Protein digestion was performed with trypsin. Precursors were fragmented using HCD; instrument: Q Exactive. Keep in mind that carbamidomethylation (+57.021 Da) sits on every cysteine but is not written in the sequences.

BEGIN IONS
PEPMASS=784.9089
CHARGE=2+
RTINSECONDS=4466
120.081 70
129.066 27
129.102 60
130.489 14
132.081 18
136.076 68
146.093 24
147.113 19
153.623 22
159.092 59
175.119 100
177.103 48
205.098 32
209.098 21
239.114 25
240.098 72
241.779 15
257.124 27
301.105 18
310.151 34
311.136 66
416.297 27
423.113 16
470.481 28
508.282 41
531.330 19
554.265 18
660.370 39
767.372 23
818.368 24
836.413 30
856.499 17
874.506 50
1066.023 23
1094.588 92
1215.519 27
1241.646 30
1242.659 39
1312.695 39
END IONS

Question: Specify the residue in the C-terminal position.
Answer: Arginine, i.e. R.

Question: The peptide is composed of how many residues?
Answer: A total of 13 residues.

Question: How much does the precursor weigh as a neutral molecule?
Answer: Multiplying (m/z − 1.00728) by 2 gives a neutral mass of 1567.803 Da.

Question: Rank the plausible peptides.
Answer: {"QQAFGYTIEDLKR": "99%"}

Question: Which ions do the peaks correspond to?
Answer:
120.08 → imm. F
136.08 → imm. Y
175.12 → y1
177.10 → int. FG-CO
205.10 → int. FG
239.11 → b2-H2O
240.10 → b2-NH3
257.12 → b2
310.15 → b3-H2O
311.14 → b3-NH3
416.30 → y3
531.33 → y4
660.37 → y5
856.50 → y7-H2O
874.51 → y7
1094.59 → y9
1241.65 → y10
1242.66 → y10 iso1
1312.70 → y11

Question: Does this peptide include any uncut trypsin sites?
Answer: It contains 1, located after K12.

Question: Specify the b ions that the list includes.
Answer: b2.